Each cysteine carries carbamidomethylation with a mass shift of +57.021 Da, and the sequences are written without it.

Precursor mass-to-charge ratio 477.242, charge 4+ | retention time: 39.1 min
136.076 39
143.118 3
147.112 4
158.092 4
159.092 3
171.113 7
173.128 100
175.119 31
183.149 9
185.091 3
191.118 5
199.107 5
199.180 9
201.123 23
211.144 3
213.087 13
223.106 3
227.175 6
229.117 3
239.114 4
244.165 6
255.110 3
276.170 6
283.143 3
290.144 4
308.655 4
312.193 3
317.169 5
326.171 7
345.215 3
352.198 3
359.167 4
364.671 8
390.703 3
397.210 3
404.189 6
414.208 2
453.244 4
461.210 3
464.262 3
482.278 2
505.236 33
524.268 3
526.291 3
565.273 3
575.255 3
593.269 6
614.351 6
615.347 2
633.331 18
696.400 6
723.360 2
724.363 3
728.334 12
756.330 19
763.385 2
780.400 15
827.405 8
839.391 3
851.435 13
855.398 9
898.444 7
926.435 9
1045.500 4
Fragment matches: a2 173.128; immonium Y 136.076; y4 505.236; y1 175.119; b2 201.123; y5 633.331; y6 780.400; y7 851.435; internal VA 171.113; y3 404.189; internal FK 276.170; y5++ 317.169; internal SDR 359.167; y1-NH3 158.092; y2 290.144; y5-NH3++ 308.655; internal VA-CO 143.118; y6++ 390.703
Candidate: SLSDRFSYVAFKTNDR
Reliability: very strong
PTMs: none; Bonds covered: 8 of 15; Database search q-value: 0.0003; Neutral mass: 1904.939 Da; Stretches of unproven order: S1-L2, S3-V9
Apparently also in the isolation window: TPLPDIVTIHTPK, charge 3, m/z 477.94; its peaks: y1 147.112; b2 199.107; y2 244.165; b3 312.193; y3 345.215; b5 524.268; y6 696.400

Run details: Protease for the digest: trypsin. Fragmentation type: HCD.